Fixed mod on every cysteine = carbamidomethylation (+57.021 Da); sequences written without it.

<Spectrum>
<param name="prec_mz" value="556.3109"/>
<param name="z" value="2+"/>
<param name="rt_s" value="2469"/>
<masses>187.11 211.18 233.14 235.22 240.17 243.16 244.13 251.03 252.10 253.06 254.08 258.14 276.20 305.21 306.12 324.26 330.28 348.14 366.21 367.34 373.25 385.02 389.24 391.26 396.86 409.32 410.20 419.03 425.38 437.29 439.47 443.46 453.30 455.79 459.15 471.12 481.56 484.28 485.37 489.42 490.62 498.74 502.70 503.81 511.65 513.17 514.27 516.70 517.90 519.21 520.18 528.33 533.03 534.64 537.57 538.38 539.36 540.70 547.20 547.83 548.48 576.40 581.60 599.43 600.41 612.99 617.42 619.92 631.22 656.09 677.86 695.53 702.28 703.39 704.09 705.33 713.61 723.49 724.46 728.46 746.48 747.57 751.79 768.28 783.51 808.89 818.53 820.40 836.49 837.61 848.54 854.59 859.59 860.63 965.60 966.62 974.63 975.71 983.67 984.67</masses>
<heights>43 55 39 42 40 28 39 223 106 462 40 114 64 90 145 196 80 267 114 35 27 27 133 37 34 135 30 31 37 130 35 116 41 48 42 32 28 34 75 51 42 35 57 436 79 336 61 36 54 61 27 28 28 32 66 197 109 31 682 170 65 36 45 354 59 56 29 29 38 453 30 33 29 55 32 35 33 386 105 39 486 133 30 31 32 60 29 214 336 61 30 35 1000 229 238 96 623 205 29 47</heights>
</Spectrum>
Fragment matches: 235.22 is b2-H2O; 253.06 is b2; 258.14 is y2-H2O; 276.20 is y2; 348.14 is b3-H2O; 366.21 is b3; 367.34 is b3+i; 389.24 is y3; 513.17 is b4; 514.27 is b4+i; 547.20 is precursor-H2O(2+); 599.43 is y5; 600.41 is y5+i; 705.33 is b6-H2O; 723.49 is b6; 724.46 is b6+i; 728.46 is y6-H2O; 746.48 is y6; 747.57 is y6+i; 818.53 is b7-H2O; 836.49 is b7; 837.61 is b7+i; 859.59 is y7; 860.63 is y7+i; 965.60 is b8; 966.62 is b8+i; 974.63 is y8; 975.71 is y8+i
Suggested sequence: HDLFPILEK (high)
Modifications: none | Molecular formula: C53H82N12O14 | Calculated mass: 1110.6073 Da | Precursor mass error: -0.1 ppm | Matched intensity: 57% | Bond coverage: 7 of 8 | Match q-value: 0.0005 | Neutral mass: 1110.607 Da | Specificity: one end was not made by the enzyme | Order not fixed by the main ion series: P5-I6

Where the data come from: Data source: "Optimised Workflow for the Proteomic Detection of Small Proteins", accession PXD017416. Species sampled: Bacillus subtilis subsp. subtilis str. 168. Sample details: strain: 168 trp+; material: cells (intracellular proteins); extract: Lys-C digest; method: LTQ Orbitrap Elite, CID. Peptide fragmentation: CID. Fragment m/z values are accurate only to about 0.5.